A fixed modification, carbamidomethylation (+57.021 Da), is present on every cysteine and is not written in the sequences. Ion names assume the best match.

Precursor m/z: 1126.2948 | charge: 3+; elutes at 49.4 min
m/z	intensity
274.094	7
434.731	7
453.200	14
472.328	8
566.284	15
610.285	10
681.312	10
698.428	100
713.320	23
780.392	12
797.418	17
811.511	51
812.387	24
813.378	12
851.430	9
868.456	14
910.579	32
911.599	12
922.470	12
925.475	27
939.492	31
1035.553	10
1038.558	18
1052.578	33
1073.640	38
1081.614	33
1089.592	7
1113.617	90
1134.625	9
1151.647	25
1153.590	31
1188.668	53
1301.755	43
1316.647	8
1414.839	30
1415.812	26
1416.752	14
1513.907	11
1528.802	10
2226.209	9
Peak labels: 453.200 = int. PPEE | 472.328 = y4 | 566.284 = int. PPEEL | 610.285 = b6-17 | 698.428 = y6 | 713.320 = int. PPEELM[Oxidation] | 780.392 = b8-17 | 797.418 = b8 | 811.511 = y7 | 851.430 = b9-17 | 868.456 = b9 | 910.579 = y8 | 922.470 = b10-17 | 939.492 = b10 | 1035.553 = b11-17 | 1052.578 = b11 | 1073.640 = y9 | 1081.614 = y19-64^2 | 1113.617 = y19^2 | 1134.625 = b12-17 | 1151.647 = b12 | 1188.668 = y10 | 1301.755 = y11 | 1414.839 = y12 | 1513.907 = y13 | 2226.209 = y19
Top candidate: QDVVNAAVAALVPPEELM[Oxidation]VLLDYVLPELALR (good)
PTMs: oxidation on M18
Molecular formula: C154H254N36O46S
Calculated mass: 3375.8364 Da
Intensity explained: 77%
Bond coverage: 14 of 30
Residues the ladder does not order: Q1-V8, P13-M18, P26-E27, L28-R31

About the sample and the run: The biological source of the sample is Equus caballus. Alcian Blue precipitation of mucus from cell-free BALF, resolubilisation, dialysis, FASP with Lys-C/trypsin digestion, C18 StageTip desalting; nano-LC (PepMap C18, 50 cm) on Q Exactive HF, data-dependent top-15, label-free quantification. Recorded for this sample: material: airway mucus from bronchoalveolar lavage fluid; extract: Alcian Blue precipitated mucus pellet, FASP tryptic digest. Proteolysis: trypsin. Setup: Q Exactive HF, HCD.